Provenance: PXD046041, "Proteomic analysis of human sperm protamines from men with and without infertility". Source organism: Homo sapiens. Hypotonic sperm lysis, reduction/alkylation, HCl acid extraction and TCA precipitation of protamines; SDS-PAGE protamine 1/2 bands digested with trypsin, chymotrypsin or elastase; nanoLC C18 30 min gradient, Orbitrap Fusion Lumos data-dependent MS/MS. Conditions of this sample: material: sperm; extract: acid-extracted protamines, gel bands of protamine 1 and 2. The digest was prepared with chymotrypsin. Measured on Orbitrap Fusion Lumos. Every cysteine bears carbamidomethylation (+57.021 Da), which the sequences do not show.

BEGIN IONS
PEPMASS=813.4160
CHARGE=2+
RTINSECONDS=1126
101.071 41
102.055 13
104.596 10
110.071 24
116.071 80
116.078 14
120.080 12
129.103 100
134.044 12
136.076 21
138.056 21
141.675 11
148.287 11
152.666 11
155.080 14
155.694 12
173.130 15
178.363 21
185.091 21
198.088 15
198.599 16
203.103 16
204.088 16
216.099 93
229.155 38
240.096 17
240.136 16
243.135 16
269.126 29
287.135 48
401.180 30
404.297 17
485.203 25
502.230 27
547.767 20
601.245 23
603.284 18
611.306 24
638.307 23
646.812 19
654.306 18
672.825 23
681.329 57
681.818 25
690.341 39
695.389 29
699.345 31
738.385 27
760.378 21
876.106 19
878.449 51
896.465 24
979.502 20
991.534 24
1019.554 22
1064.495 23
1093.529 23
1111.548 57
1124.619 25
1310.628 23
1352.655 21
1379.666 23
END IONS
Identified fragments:
  116.071 y1 +P
  229.155 y2 +L
  1124.619 y10
  216.099 b2 +TN
  287.135 b3 +A
  401.180 b4 +N
  502.230 b5 +T
  1111.548 b10
  699.345 b13 2+ +QAS
  198.088 b2-H2O
  269.126 b3-H2O
  485.203 b5-NH3
  1093.529 b10-H2O
  547.767 b10-NH3 2+
  611.306 b11-H2O 2+
  1379.666 b13-H2O
  690.341 b13-H2O 2+
  101.071 imm. Q
Likeliest peptide: TNANTPDRLQQASLP
Reliability: very high
Mods: none; Formula: C67H112N22O25; Share of listed intensity explained: 41%; Bonds covered: 7 of 14; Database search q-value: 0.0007; Protein match: Chymotrypsinogen A (P00766); Position in protein: 147-161; Taxon: Bos taurus; Measured neutral mass: 1624.817 Da